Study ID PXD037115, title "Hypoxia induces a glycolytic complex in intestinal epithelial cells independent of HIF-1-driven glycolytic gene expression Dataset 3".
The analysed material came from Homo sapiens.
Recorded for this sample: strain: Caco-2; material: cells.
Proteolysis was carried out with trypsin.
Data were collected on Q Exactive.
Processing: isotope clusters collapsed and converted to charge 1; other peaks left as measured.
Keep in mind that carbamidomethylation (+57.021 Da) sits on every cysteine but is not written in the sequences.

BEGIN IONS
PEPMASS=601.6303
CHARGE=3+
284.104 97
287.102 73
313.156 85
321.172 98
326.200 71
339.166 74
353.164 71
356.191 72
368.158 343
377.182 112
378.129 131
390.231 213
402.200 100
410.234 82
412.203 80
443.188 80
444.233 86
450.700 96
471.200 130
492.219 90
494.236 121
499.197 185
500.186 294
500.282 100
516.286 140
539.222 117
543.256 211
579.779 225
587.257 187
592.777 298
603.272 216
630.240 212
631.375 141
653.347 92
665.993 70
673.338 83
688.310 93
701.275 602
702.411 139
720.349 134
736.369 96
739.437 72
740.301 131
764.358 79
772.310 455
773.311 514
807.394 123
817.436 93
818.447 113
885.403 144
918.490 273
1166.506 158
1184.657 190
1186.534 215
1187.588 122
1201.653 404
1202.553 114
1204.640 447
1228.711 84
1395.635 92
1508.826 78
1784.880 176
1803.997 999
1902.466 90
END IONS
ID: QQEMMAALT(-18.01)DAIQDKK
Reliability: speculative
Alternative assignments: QQE(-18.01)MMAALTDAIQDKK - speculative
The fragments leave the site open.
Peak labels under the best match:
368.158 b_3-H2O
390.231 y_3
499.197 b_4-H2O
500.186 b_4-NH3
500.282 y_4-H2O
630.240 b_5-H2O
631.375 y_5
701.275 b_6-H2O
702.411 y_6
772.310 b_7-H2O
817.436 y_7
885.403 b_8-H2O
1395.635 b_13-H2O